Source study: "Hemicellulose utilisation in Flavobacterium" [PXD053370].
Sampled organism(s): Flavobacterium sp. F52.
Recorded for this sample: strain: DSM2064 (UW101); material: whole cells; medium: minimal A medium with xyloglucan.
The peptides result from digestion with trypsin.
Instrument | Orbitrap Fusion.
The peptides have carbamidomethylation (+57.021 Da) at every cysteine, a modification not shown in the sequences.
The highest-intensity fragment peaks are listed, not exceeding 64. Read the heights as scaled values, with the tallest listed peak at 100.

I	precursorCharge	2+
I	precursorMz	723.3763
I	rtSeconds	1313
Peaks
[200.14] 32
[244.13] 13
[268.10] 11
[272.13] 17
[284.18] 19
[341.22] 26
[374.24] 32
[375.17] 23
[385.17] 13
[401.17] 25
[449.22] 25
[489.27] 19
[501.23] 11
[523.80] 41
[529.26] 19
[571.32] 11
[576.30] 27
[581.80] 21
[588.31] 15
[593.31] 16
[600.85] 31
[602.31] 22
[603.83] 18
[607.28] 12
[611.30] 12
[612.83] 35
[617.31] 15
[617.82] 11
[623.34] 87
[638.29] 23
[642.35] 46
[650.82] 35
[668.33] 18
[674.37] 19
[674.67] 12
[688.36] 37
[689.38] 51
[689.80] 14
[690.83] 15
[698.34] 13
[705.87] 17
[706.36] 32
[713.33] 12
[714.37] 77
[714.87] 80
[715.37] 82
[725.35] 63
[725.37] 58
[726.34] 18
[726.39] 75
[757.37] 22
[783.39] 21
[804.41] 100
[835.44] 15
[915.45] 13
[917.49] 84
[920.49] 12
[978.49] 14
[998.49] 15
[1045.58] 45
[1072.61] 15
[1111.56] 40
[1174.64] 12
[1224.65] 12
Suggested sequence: AEAEKLDLSDNIK (almost certain)
Calculated monoisotopic mass: 1444.7409 Da; Precursor mass error: -2.0 ppm; Explained intensity: 40%; Backbone bonds with an ion: 9 of 12; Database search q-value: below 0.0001; Neutral mass: 1444.738 Da
Annotated peaks:
ion	m/z
y7	804.41
y11(2+)	623.34
y8	917.49
p-NH3(2+)	714.87
p-H2O(2+)	714.37
y6	689.38
b6	642.35
y9	1045.58
y3	374.24
y5	576.30
b4	401.17
b7	757.37
y4	489.27
b5	529.26
b3	272.13
a3	244.13
y10	1174.64